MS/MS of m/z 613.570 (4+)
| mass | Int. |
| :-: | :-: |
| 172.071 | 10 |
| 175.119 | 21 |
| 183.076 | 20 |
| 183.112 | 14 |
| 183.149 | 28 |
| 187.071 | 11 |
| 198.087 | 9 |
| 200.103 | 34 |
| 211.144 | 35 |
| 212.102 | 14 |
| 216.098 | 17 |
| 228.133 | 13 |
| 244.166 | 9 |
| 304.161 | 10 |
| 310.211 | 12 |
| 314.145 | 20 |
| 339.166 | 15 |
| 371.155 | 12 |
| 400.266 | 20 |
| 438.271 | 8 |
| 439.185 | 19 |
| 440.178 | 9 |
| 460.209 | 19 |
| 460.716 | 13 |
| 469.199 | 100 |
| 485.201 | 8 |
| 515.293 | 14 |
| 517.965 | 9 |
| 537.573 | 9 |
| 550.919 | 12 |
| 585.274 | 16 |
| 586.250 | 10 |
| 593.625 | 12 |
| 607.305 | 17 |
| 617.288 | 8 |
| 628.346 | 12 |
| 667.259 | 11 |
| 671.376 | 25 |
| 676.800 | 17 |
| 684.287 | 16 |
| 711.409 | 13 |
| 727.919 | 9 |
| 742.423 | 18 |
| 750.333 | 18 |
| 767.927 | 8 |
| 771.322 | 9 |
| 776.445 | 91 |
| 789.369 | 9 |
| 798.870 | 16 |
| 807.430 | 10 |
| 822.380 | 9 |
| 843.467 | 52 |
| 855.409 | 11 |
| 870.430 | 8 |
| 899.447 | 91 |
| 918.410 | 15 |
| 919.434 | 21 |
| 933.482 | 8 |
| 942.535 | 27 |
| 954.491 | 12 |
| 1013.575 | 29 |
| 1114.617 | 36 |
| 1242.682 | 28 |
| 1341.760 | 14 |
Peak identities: y2 +PK at 244.17; y3 +R at 400.27; y4 +D at 515.29; y6 +NI at 742.42; y7 +T at 843.47; y8 +V at 942.54; y9 +A at 1013.58; y10 +T at 1114.62; y11 +Q at 1242.68; y12 +V at 1341.76; y12++ at 671.38; y13++ +L at 727.92; y14++ +P at 776.45; y14+++ at 517.97; b2 +AQ at 200.10; b3 +N at 314.15; b7 at 684.29; b8 +S at 771.32; y14-NH3++ at 767.93; b2-NH3 at 183.08; b7-NH3 at 667.26; PLV internal at 310.21; PSGE internal at 371.16; QPLV internal at 438.27; PSGESQ internal at 586.25
Proposed sequence: AQNPSGESQPLVQTAVTNIDRPK via the M+1 peak 85%; AQNPSGESQ(deam)PLVQTAVTNIDRPK 5%
Mods: none | Molecular formula: C103H172N32O37 | Intensity explained: 43% | Species: Homo sapiens

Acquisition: organism=Homo sapiens. The sample: material: saphenous vein tissue; clinical group: normal saphenous vein; extract: 4 M guanidine hydrochloride extract. Fragmentation was done with HCD.